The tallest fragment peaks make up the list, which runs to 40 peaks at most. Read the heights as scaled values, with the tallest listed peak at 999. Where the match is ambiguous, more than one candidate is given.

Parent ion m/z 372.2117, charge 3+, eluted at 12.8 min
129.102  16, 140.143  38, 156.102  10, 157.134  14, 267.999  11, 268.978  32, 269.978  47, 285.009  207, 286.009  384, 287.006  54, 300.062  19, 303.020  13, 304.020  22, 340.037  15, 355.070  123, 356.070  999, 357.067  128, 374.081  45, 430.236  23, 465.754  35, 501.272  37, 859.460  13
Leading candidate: IAAGSK[Lactyl]RPDK, long shot
Peak identities: 501.272 y9^2+, 465.754 y8^2+, 430.236 y7^2+, 129.102 y1-H2O, 157.134 a2, 859.460 y7

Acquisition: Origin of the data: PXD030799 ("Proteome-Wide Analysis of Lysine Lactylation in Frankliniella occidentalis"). The sample analysed here came from Frankliniella sp. BIOUG14947-G11. Conditions of this sample: material: whole insect; extract: anti-lactyllysine immunoaffinity enrichment. The protease used was trypsin. Acquired on Q Exactive HF with HCD.